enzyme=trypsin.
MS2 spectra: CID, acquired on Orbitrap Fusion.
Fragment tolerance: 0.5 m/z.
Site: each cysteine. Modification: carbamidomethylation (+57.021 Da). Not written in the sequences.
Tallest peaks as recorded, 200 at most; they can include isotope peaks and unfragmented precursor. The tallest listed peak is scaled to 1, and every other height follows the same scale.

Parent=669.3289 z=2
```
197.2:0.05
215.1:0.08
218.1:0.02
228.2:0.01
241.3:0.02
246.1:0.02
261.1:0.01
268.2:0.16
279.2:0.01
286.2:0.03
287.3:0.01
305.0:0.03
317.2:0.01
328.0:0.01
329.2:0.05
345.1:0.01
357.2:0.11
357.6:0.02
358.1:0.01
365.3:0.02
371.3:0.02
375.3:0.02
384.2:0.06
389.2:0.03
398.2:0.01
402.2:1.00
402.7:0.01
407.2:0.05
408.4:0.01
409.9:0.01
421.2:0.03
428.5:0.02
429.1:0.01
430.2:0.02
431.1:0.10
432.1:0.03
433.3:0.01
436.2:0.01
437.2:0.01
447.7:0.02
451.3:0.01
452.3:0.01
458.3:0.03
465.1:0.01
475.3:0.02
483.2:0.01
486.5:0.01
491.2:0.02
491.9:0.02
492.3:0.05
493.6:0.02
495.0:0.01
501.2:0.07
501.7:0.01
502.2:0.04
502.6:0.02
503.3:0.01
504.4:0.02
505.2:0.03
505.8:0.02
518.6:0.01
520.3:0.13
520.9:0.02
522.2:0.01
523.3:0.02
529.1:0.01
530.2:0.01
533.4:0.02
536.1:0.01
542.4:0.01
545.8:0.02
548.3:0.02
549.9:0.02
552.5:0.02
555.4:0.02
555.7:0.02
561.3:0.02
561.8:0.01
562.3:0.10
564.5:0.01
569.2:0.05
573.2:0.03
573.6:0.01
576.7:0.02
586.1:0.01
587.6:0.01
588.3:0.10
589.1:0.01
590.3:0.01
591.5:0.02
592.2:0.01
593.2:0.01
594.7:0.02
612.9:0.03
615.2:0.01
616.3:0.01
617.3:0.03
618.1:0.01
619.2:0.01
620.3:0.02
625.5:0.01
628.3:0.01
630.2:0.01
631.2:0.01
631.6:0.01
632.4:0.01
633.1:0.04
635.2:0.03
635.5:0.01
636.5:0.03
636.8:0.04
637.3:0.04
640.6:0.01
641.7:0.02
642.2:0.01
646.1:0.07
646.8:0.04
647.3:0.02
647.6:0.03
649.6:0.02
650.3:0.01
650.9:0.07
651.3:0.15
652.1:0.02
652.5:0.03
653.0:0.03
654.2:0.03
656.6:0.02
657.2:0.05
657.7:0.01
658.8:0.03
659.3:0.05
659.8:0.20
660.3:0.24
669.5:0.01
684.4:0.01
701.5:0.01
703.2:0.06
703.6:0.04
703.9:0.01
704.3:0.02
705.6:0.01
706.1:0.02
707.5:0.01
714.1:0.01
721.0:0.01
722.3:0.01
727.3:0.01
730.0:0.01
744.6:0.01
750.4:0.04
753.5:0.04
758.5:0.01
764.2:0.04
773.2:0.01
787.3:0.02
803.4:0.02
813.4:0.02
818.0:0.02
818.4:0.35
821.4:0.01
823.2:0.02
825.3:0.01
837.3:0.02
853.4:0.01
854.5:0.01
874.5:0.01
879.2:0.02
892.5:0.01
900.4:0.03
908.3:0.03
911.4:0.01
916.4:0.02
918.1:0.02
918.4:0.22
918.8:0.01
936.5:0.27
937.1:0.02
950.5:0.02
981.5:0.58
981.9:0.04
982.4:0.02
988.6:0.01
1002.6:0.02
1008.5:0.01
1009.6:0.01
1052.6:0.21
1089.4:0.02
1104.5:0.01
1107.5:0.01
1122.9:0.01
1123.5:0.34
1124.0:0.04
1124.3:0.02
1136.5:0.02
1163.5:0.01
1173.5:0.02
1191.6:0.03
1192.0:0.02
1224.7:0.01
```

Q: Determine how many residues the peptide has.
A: The peptide is 13 residues long.

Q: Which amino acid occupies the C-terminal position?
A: That is lysine (K).

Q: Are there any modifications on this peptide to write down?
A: No.

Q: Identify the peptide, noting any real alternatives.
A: ITAAYDDSVPSAK, probability 99%

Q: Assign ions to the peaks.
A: 197.2 [b2-H2O+], 215.1 [b2+], 268.2 [b3-H2O+], 286.2 [b3+], 329.2 [a4+], 357.2 [b4+], 384.2 [y4-H2O+], 402.2 [y4+], 491.2 [y9++], 492.3 [a5+], 501.2 [y5+], 520.3 [b5+], 562.3 [y11++], 588.3 [y6+], 589.1 [y6+ iso1], 617.3 [b6-H2O+], 618.1 [b6-H2O+ iso1], 660.3 [p-H2O++], 750.4 [b7+], 818.4 [y8+], 837.3 [b8+], 918.4 [b9-H2O+], 936.5 [b9+], 981.5 [y9+], 1052.6 [y10+], 1123.5 [y11+], 1191.6 [b12+]

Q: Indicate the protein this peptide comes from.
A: enoyl-[acyl-carrier-protein] reductase (AB1Y20_004257, A0AB34J974), residues 543 to 555.

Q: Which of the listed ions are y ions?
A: y4, y5, y6, y8, y9, y10 and y11.